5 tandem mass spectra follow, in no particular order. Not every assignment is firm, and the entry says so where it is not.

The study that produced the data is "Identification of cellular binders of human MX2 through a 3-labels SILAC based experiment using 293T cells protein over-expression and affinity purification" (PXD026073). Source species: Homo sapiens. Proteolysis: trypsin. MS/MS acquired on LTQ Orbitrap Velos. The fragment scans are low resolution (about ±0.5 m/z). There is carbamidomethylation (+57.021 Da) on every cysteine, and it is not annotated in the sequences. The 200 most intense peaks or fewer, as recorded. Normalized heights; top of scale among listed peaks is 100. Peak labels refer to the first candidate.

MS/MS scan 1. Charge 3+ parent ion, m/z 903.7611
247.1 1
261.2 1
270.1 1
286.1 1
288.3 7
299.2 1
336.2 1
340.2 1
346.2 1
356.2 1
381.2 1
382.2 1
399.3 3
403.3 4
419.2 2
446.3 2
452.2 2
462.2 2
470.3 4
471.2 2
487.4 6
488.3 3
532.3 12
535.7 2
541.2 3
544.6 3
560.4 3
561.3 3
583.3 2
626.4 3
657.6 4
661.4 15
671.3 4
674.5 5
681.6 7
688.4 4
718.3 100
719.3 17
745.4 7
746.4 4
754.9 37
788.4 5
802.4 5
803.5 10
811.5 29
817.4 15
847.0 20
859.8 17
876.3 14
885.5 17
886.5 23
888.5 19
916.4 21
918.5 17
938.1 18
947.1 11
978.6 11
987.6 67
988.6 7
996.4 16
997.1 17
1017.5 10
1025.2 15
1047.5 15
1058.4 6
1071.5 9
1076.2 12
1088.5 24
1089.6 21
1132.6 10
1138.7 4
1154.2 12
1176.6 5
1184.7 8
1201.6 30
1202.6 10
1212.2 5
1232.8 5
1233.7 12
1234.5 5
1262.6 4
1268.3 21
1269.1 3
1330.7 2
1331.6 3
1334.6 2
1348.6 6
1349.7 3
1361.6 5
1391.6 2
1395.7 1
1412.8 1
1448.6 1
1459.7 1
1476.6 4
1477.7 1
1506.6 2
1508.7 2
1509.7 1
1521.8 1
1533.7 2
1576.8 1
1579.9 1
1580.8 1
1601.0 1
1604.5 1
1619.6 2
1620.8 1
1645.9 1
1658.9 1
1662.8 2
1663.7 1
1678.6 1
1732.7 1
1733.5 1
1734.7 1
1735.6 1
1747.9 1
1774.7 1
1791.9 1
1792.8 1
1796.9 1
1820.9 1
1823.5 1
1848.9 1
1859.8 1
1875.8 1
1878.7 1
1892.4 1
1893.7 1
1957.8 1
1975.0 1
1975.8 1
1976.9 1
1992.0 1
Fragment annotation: nothing assigned
Interpretation: not identified

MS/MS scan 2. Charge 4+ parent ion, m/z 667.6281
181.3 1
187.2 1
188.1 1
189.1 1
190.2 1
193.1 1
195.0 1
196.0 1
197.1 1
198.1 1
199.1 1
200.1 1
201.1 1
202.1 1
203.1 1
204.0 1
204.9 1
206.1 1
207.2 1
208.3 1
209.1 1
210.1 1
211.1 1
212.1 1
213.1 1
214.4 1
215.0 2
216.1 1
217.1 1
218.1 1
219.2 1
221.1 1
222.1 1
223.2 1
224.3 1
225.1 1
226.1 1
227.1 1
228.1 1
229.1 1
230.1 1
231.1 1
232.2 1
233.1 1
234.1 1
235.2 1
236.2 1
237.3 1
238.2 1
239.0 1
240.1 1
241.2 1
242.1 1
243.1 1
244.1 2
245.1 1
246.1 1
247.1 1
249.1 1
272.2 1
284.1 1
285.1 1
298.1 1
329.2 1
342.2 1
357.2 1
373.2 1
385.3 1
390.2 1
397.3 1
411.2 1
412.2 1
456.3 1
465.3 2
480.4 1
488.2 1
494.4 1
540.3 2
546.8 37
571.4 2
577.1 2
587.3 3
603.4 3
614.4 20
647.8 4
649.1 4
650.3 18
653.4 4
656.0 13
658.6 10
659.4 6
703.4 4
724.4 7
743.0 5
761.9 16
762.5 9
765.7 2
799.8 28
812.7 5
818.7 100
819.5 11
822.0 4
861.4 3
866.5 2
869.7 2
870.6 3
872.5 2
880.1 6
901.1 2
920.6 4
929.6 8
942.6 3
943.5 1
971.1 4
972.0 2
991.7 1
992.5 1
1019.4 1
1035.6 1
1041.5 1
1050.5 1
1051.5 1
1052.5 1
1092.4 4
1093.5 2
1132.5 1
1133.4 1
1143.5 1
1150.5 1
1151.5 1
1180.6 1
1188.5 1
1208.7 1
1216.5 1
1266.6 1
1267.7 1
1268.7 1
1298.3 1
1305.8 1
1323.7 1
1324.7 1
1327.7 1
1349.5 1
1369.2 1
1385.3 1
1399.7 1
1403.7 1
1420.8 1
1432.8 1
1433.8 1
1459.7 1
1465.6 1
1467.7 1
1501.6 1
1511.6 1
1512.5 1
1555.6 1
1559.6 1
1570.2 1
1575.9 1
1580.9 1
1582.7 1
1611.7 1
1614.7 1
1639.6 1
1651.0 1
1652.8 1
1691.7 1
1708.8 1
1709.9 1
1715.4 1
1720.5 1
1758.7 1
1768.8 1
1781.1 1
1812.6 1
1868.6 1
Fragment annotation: nothing assigned
Interpretation: none found

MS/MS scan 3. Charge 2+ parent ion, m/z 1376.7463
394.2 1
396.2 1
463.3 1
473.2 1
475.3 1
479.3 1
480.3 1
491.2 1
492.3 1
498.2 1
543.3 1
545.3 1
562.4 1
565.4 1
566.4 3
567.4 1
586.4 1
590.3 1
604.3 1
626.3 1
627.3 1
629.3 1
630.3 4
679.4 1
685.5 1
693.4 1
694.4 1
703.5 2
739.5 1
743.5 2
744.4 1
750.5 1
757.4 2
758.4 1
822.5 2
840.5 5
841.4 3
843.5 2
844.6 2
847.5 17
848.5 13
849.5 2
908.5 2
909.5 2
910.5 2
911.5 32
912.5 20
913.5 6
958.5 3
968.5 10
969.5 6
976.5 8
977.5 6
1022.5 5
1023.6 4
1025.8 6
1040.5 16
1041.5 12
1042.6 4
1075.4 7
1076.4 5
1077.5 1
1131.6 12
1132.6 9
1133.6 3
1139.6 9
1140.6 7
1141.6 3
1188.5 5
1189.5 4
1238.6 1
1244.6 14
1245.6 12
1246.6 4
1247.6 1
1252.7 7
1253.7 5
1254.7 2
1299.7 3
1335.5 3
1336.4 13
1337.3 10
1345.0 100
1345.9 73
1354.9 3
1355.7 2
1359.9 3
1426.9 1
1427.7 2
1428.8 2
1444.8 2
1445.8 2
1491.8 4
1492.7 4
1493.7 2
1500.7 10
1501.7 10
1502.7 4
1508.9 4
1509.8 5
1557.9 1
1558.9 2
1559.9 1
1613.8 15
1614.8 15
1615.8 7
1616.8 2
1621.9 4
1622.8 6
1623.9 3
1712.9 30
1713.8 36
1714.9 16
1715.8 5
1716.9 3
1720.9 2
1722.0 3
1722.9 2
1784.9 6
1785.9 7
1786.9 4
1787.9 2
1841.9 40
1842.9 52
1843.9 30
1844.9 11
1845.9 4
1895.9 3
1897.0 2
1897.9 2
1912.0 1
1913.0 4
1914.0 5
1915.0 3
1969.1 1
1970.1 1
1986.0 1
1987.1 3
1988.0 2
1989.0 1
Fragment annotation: 630.3 y5, 911.5 y8 +PAL, 1040.5 y9 +E, 1139.6 y10 +V, 1508.9 y13 +QQL, 1621.9 y14 +I, 1784.9 y15 +Y, 1913.0 y16 +Q, 1025.8 y17++ +H, 840.5 b7, 968.5 b8 +Q, 1131.6 b9 +Y, 1244.6 b10 +I, 1500.7 b12 +QQ, 1613.8 b13 +L, 1712.9 b14 +V, 1841.9 b15 +E, 1022.5 y9-H2O, 1491.8 y13-NH3, 1895.9 y16-NH3, 841.4 b7 13C, 912.5 y8 13C, 969.5 b8 13C, 1041.5 y9 13C, 1132.6 b9 13C, 1140.6 y10 13C, 1245.6 b10 13C, 1492.7 y13-NH3 13C, 1501.7 b12 13C, 1509.8 y13 13C, 1614.8 b13 13C, 1713.8 b14 13C, 1785.9 y15 13C, 1842.9 b15 13C, 1897.0 y16-NH3 13C, 1914.0 y16 13C
Interpretation: TFEIIVHQYIQQLVEPALSM[+15.9949]LQK[+8.0142]
Probability: 99%
Molecular formula: C120[13C]6H202N28[15N]2O36S; Order taken from the database: T1-V6, P16-L18, S19-K23

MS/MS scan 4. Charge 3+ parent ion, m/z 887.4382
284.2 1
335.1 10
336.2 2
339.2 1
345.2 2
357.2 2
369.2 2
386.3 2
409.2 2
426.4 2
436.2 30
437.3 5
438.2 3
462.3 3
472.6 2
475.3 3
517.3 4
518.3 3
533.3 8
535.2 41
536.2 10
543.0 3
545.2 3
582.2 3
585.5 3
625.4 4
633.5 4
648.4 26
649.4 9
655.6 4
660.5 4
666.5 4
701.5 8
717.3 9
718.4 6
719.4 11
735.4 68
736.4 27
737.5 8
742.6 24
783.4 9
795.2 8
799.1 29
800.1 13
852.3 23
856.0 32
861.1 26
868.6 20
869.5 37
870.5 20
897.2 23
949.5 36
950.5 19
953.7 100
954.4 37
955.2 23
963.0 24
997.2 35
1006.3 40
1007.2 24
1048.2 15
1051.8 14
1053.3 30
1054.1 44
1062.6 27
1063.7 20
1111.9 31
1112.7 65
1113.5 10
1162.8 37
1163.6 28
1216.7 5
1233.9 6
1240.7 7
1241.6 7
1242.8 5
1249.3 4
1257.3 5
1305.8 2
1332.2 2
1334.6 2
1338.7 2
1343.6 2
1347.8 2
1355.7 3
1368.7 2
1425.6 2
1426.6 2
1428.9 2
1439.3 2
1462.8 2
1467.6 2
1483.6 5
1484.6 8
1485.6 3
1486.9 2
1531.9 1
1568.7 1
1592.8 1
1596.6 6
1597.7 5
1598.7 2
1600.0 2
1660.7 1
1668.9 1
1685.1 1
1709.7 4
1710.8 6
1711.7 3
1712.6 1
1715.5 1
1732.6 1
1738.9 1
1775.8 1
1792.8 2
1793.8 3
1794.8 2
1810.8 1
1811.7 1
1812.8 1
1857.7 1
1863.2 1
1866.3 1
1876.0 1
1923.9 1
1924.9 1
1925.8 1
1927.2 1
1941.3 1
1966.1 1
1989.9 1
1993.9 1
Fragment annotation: 335.1 y2 +CR, 436.2 y3 +T, 535.2 y4 +V, 648.4 y5 +L, 735.4 y6 +S, 949.5 y8 +TI, 475.3 y8++, 462.3 b5, 533.3 b6 +A, 719.4 b8 +GE, 1240.7 b13, 1710.8 b17, 856.0 b17++, 963.0 b19++ +TI, 1112.7 b22++ +SLV, 1162.8 b23++ +T, 517.3 y4-H2O, 717.3 y6-H2O, 701.5 y12-H2O++, 1793.8 b18-H2O, 954.4 b19-H2O++, 1054.1 b21-H2O++, 1006.3 b20++ or b11, 437.3 y3 13C, 536.2 y4 13C, 649.4 y5 13C, 736.4 y6 13C, 950.5 y8 13C, 1241.6 b13 13C, 1711.7 b17 13C, 1794.8 b18-H2O 13C
Interpretation: GSGM[+15.9949]IAGESSLAYEEIVTISLVTCR picked at isotope +1
Probability: 99%
Molecular formula: C112H187N29O41S2; Order taken from the database: G1-I5, G7-E8, S9-Y13, E14-V17, T18-I19, C24-R25

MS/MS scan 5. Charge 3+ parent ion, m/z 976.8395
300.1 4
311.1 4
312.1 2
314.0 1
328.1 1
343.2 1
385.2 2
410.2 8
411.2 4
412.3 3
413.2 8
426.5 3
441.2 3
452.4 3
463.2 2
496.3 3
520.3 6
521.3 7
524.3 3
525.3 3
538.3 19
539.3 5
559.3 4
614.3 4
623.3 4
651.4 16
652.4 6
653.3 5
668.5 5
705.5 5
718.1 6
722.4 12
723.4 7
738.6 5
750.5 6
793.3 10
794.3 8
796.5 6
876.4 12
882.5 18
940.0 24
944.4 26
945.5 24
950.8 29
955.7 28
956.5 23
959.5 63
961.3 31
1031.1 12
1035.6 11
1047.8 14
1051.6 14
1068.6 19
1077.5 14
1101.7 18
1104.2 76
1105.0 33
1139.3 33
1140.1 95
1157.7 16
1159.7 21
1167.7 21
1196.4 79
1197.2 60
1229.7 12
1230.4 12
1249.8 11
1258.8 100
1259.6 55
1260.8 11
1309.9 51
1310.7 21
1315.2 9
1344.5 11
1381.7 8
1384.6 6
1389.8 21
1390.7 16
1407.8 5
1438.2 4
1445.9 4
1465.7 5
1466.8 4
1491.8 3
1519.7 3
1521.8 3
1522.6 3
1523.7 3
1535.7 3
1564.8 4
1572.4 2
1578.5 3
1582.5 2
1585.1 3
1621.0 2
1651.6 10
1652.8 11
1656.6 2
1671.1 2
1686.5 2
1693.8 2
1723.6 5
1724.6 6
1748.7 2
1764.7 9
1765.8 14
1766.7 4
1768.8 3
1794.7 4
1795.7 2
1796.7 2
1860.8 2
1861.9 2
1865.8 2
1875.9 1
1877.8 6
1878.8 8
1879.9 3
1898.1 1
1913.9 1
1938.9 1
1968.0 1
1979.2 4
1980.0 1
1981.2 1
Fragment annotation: 311.1 y2 +CK[+4.0251], 410.2 y3 +V, 538.3 y4 +Q, 651.4 y5 +L, 722.4 y6 +A, 793.3 y7 +A, 1051.6 y9 +EE, 1519.7 y13, 882.5 y15++ +ED, 1258.8 y22++, 1315.2 y23++ +L, 300.1 b3 +DLA, 413.2 b4 +L, 623.3 b6 +PI, 1651.6 b15, 1764.7 b16 +I, 1877.8 b17 +L, 1104.2 b20++ +EEA, 1139.3 b21++ +A, 1196.4 b22++ +L, 1309.9 b24++ +QV, 520.3 y4-H2O, 521.3 y4-NH3, 1249.8 y22-H2O++, 1389.8 b25++ or y12-NH3, 539.3 y4 13C, 652.4 y5 13C, 723.4 y6 13C, 1652.8 b15 13C, 1878.8 b17 13C
Interpretation: DLALPIGNELEEDLEILEEAALQVCK[+4.0251]
Probability: 99%
Molecular formula: C127H206[2H]4N30O46S; Order taken from the database: D1-A3, P5-I6, G7-E11, E12-D13, L14-E15, C25-K26